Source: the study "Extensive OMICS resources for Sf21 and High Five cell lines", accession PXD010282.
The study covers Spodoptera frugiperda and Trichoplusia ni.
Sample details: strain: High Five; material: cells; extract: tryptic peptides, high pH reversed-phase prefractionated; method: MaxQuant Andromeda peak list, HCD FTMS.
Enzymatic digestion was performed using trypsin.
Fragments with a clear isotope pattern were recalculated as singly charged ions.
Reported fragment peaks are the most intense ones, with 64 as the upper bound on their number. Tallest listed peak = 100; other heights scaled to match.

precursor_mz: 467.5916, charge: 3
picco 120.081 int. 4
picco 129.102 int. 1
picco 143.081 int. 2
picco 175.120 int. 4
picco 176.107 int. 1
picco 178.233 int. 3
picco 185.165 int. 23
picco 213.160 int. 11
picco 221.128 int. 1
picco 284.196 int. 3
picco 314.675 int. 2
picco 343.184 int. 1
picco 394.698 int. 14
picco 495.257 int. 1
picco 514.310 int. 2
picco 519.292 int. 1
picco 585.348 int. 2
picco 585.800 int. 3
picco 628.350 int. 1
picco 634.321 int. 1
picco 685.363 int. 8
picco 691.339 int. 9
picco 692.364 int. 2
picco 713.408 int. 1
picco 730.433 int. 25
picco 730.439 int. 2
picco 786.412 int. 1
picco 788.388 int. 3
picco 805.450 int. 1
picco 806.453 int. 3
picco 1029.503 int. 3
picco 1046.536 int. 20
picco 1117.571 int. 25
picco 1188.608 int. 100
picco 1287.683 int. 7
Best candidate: LVAAGGSDGAASLRR [0.99]
Modifications: none
Formula: C57H101N21O20
Monoisotopic mass: 1399.7532 Da
Mass error: -0.1 ppm
Source protein: Kelch-like protein diablo (LOC113493712, A0A7E5VGR5)
Residues whose order the peaks leave open: G6-D8, G9-R14
Peaks accounted for:
175.120: y1
730.433: y7
495.257: y10++
1046.536: y11
1117.571: y12
1188.608: y13
1287.683: y14
213.160: b2
284.196: b3
514.310: y4-NH3
585.348: y5-NH3
713.408: y7-NH3
1029.503: y11-NH3
585.800: y13-H2O++
185.165: a2
143.081: int. AA